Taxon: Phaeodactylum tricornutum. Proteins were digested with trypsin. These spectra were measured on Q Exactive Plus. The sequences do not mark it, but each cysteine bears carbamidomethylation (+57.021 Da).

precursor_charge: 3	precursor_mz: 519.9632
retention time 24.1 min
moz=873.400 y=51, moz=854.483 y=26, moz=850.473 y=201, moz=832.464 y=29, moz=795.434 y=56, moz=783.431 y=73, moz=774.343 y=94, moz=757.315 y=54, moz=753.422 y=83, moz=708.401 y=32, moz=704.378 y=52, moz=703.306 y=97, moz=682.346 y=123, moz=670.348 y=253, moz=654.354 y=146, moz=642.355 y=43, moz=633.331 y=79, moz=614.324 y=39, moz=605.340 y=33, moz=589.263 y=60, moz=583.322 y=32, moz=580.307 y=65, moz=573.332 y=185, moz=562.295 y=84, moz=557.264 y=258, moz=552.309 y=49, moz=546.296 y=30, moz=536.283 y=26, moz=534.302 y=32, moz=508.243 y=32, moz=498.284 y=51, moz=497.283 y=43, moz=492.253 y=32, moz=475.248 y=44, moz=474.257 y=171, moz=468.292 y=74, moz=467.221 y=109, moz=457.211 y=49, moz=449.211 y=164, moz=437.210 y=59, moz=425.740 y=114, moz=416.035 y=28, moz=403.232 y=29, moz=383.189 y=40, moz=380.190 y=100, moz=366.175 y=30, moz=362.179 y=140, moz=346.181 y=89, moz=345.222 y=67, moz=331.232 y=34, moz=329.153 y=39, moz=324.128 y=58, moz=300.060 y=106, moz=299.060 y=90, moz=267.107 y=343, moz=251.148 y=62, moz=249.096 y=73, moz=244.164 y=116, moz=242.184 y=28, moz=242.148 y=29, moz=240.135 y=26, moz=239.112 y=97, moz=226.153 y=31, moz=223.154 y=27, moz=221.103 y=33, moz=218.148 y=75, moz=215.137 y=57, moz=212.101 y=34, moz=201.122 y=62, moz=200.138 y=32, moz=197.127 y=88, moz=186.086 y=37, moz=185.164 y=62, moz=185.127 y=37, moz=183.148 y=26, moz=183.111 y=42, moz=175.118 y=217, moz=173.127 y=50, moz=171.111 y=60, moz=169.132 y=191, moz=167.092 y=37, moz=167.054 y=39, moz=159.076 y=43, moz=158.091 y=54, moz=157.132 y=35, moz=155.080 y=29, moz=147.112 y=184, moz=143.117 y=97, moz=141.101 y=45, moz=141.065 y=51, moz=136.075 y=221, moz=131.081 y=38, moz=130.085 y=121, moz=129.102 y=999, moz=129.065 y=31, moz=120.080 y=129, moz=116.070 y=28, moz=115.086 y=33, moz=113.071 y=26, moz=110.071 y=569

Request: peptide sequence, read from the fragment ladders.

Precursor neutral mass is 1556.868 Da (m/z 519.9632, charge state 3+).

Starting from water plus a proton (19.018), the y series reads from the C-terminus:
y1 147.112: +128.094 = K
y2 218.148: +71.036 = A
y3 331.232: +113.084 = L/I
y4 468.292: +137.060 = H
y5 583.322: +115.030 = D
y6 654.354: +71.032 = A
y7 753.422: +99.068 = V
y8 850.473: +97.051 = P
What remains between the final y ion and the whole peptide (MH+)? 707.40 = an open gap

b series, N-terminal residue first, counted from a proton (1.007):
b2 267.107: +266.100 = a gap consistent with E + H
b3 380.190: +113.083 = L/I
b4 467.221: +87.031 = S
b5 580.307: +113.086 = L/I
b6 708.401: +128.094 = K

Sequence with mass gaps: [gap 266.100]LSLKPVADHLAK. I and L are not distinguished.

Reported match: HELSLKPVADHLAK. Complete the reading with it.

HE weighs 266.102, for the gap of 266.100.
Total: 1556.867 Da calculated, 1556.868 Da from the precursor.

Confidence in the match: 99%
Interpreted peaks:
y1-H2O: 129.10
Imm-H: 110.07
b2: 267.11
y8: 850.47
y1: 147.11
b4-H2O: 449.21
y6: 654.35
b3-H2O: 362.18
y1-NH3: 130.09
y8++: 425.74
b4: 467.22
b3: 380.19
a2: 239.11
b5-H2O: 562.30
y7: 753.42
internal PVADHL: 633.33
y2: 218.15
y4: 468.29
b2-H2O: 249.10
b5: 580.31
y2-NH3: 201.12
internal ADHL: 437.21
internal ADH: 324.13
a5: 552.31
internal PVAD: 383.19
b11++: 614.32
y3: 331.23
y2-H2O: 200.14
y5: 583.32
b6: 708.40
internal DHL: 366.18
y8-H2O: 832.46
b7++: 403.23